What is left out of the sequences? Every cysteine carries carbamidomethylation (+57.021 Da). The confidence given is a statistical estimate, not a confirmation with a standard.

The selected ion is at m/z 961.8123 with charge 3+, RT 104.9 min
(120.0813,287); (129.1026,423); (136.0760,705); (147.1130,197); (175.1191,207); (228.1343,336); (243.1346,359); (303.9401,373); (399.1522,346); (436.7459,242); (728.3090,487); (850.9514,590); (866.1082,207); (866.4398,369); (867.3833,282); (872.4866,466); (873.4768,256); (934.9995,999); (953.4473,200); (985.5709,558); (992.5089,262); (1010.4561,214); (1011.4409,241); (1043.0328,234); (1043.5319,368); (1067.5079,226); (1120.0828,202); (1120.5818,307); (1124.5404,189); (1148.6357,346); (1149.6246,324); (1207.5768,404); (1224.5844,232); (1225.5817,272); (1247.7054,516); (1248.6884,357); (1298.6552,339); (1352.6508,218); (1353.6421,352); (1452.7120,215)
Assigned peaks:
mz,ion
120.0813,imm(F)
129.1026,y1-H2O
147.1130,y1
867.3833,y8
1043.5319,b18-H2O^2
1067.5079,y10
1207.5768,y21^2
Rank 1: DKLIAEMDRFLLENQSLSGSCESLK
Confidence: 60%
Lower-ranked matches: none of these, 40%
Precursor neutral mass: 2882.415 Da
Probably mixed in: KGSITSVQAIYVPADDLTDPAPATTFAHLDATTVLSR, charge 4, m/z 961.50; its peaks: y1 175.1191, b9 872.4866, b10 985.5709, b11 1148.6357, b12 1247.7054

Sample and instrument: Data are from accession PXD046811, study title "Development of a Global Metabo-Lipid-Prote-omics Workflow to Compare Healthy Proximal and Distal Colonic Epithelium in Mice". Source species: Mus musculus. Experimental condition: genotype: wild type; health: healthy. The proteins underwent trypsin digestion. MS instrument: Q Exactive HF-X | fragmentation: HCD.